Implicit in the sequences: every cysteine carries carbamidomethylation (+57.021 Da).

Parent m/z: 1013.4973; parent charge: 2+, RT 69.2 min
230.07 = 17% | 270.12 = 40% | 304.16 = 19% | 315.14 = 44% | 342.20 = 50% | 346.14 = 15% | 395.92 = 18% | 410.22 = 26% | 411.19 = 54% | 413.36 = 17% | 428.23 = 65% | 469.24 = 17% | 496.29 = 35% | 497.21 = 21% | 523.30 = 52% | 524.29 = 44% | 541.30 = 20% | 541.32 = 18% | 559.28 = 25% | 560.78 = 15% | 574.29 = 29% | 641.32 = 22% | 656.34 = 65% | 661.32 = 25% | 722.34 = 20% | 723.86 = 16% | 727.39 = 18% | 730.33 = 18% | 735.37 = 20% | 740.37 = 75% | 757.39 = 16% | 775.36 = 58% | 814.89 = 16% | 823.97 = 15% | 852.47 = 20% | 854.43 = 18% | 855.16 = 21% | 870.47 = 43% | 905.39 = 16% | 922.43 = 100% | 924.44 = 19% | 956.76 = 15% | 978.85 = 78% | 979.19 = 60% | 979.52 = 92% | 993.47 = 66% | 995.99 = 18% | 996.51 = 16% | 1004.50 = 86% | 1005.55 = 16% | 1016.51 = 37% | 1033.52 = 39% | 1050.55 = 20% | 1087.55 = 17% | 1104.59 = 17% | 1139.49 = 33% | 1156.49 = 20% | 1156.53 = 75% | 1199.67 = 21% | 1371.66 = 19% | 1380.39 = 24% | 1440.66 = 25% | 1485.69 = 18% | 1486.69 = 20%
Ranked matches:
- QWLIDTLYAFNSGNVER: 0.99
PTMs: none | Chemical formula: C92H136N24O28 | Mass error: -7.7 ppm | Backbone bonds with an ion: 12 of 16 | Protein: 26S proteasome non-ATPase regulatory subunit 13 (PSMD13, Q9UNM6) | Location: 231-247 | Measured neutral mass: 2024.980 Da | Stretches of unproven order: Q1-W2, G13-V15, E16-R17
Fragment annotation:
304.16,y2
315.14,b2
342.20,internal-LID
410.22,b3-H2O
411.19,b3-NH3
428.23,b3
523.30,b4-H2O
524.29,b4-NH3
541.30,b4
574.29,y5
656.34,b5
661.32,y6
740.37,b6-NH3
757.39,b6
775.36,y7
852.47,b7-H2O
870.47,b7
905.39,y8-NH3
922.43,y8
993.47,y9
1004.50,prec-H2O 2+
1016.51,b8-NH3
1033.52,b8
1087.55,b9-NH3
1139.49,y10-NH3
1156.53,y10
1485.69,y13
1486.69,y13 M+1

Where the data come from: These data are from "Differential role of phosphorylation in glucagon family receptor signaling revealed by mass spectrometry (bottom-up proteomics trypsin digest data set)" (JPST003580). The sample comes from Homo sapiens. The peptides come from proteins digested with trypsin.